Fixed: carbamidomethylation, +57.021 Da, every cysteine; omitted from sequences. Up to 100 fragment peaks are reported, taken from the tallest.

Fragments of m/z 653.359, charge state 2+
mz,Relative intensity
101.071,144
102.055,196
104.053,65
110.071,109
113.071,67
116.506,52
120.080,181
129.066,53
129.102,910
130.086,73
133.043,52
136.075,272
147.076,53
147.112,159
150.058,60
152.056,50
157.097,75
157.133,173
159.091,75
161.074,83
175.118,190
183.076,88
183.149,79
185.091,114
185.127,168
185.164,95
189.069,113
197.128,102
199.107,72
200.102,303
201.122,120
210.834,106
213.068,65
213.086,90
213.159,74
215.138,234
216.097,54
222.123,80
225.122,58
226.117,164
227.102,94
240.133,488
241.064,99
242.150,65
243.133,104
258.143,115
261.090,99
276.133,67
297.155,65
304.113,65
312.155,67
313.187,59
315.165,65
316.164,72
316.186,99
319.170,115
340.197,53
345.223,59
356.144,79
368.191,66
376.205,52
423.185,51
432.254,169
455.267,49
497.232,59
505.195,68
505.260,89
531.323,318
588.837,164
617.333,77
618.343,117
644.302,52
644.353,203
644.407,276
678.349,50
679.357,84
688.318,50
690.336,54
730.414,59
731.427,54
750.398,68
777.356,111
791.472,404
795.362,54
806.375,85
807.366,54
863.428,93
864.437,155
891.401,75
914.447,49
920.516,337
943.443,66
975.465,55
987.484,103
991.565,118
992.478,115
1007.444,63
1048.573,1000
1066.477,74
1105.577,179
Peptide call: EKGAEFIVLGSR
How sure: 99%
Mods: none; Bond coverage: 10 of 11; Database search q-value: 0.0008; Observed mass: 1304.703 Da
Annotated peaks: 102.055 = a1+; 120.080 = F immonium; 175.118 = y1+; 240.133 = b2-H2O+; 258.143 = b2+; 297.155 = b3-H2O+; 315.165 = b3+; 319.170 = y3+; 368.191 = b4-H2O+; 432.254 = y4+; 497.232 = b5-H2O+; 531.323 = y5+; 588.837 = y11++; 644.302 = b6-H2O+; 644.353 = parent-H2O++; 644.407 = y6+; 791.472 = y7+; 920.516 = y8+; 1048.573 = y10+

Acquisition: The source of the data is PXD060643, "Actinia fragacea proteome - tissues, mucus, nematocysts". In terms of species, the sample is from Actinia fragacea. The sample: extract: SDT buffer protein extract, trypsin digest. Cleaved with trypsin. Acquisition: HCD on Q Exactive HF.